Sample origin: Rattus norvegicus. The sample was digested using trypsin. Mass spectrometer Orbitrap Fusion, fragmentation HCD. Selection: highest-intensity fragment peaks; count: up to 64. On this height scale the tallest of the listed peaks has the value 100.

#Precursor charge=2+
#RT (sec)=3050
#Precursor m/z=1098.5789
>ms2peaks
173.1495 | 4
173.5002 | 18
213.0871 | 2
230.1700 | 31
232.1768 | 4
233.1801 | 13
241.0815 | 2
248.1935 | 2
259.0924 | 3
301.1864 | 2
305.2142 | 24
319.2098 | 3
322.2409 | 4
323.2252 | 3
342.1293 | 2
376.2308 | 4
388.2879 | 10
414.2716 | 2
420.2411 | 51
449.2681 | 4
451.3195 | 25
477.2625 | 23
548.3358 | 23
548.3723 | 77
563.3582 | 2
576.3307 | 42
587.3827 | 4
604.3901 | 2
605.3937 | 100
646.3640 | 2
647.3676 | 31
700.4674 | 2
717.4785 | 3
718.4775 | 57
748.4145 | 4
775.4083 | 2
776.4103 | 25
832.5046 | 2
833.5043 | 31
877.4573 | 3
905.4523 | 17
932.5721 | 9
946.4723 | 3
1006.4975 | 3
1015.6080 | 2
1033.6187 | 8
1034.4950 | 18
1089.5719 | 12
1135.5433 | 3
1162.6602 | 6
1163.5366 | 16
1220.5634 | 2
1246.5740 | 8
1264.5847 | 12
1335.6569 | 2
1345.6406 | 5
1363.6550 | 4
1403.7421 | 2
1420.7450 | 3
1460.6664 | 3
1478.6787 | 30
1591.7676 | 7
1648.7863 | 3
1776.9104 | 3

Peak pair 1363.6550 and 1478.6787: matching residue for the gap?
Taking the difference yields 115.0237, in agreement with aspartate (D), residue mass 115.0269.

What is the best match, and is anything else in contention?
{"[TMTpro]-DGVAEEEETVDLGPK[TMTpro]": "99%"}

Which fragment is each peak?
{"605.3937": "y3", "548.3723": "y2", "718.4775": "y4", "420.2411": "b1", "576.3307": "b3", "647.3676": "b4", "833.5043": "y5", "1478.6787": "b11", "451.3195": "y1", "776.4103": "b5", "305.2142": "cleaved tag", "477.2625": "b2", "548.3358": "a3", "1034.4950": "b7", "905.4523": "b6", "1163.5366": "b8", "1264.5847": "b9", "1089.5719": "p-H2O²⁺", "932.5721": "y6", "1246.5740": "b9-H2O", "1033.6187": "y7", "1591.7676": "b12", "1162.6602": "y8", "1345.6406": "b10-H2O", "1363.6550": "b10", "587.3827": "y3-H2O", "748.4145": "a5", "449.2681": "a2", "1648.7863": "b13", "877.4573": "a6", "1460.6664": "b11-H2O", "1135.5433": "a8", "259.0924": "int. EE", "1006.4975": "a7", "1420.7450": "y10", "1776.9104": "y14", "241.0815": "int. EE-H2O", "1335.6569": "a10", "700.4674": "y4-H2O", "1015.6080": "y7-H2O"}

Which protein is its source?
Liprin-alpha-4 (Ppfia4, Q91Z80), residues 62 to 76.